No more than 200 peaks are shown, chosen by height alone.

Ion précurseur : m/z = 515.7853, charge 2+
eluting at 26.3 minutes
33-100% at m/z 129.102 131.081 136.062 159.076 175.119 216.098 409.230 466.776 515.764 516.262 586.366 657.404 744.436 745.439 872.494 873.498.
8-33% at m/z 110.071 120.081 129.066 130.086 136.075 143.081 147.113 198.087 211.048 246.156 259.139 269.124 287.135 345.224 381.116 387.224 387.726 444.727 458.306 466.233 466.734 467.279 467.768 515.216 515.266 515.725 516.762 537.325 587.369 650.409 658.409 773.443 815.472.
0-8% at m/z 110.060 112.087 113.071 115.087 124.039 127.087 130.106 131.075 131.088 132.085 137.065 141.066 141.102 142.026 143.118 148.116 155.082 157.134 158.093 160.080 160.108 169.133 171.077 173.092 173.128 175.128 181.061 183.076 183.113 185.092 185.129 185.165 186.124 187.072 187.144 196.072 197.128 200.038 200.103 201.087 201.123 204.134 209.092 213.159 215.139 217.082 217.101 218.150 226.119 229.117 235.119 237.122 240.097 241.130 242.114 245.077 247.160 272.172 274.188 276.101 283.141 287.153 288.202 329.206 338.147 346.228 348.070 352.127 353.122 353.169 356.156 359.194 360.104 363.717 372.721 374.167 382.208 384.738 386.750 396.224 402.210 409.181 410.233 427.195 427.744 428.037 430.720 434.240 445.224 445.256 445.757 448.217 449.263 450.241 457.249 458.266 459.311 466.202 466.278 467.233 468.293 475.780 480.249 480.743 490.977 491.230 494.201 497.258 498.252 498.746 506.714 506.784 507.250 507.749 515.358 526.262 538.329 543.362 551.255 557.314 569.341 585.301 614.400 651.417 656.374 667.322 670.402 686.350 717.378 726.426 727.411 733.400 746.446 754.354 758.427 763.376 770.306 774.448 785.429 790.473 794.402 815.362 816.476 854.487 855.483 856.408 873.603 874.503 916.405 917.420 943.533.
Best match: SAGASAQLVAR, very high, 99%
PTMs: none
Elemental formula: C42H75N15O15
Calculated mass: 1029.5567 Da
Precursor error: -0.6 ppm
Share of listed intensity explained: 44%
Taxon: Pseudomonas aeruginosa
Observed mass: 1029.556 Da
Order not fixed by the main ion series: none
Fragment annotation: y7 (744.436), y9 (872.494), a2 (131.081), b3 (216.098), b2 (159.076), y1 (175.119), y6 (657.404), y5 (586.366), y9 iso1 (873.498), y7 iso1 (745.439), y4 (458.306), y8 (815.472), y2 (246.156), b4 (287.135), y3 (345.224), a4 (259.139), AG internal (129.066), y5 iso1 (587.369), y6 iso1 (658.409), b4-H2O (269.124), b3-H2O (198.087), y8 iso1 (816.476), y9-H2O++ (427.744), b5-H2O (356.156), LV-CO internal (185.165), AQ internal (200.103), y9-H2O (854.487), immonium R-NH3 (112.087), y7-H2O++ (363.717), y4 iso1 (459.311), b3 iso1 (217.101), a2 iso1 (132.085), y5-NH3 (569.341), y1-NH3 (158.093), y3 iso1 (346.228), y9 iso2 (874.503), b5 (374.167), y10 (943.533), y7 iso2 (746.446), y7-H2O (726.426), b8 (686.350), y7-NH3 (727.411), b6-H2O (427.195), y9-H2O iso1 (855.483), y6++ (329.206), b2-H2O (141.066), y7++ (372.721), y2 iso1 (247.160), parent-H2O++ (506.784), b2 iso1 (160.080), LV internal (213.159)

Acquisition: Sample source (organism): Pseudomonas aeruginosa PAO1. Sample conditions: strain: PAO1; genotype: overexpression of pfkA-pfkB-pfpC (KKP) from pHERD20T; treatment: L-arabinose induction; medium: LB with ampicillin. enzyme=trypsin. Fragmentation: HCD; instrument: Q Exactive HF.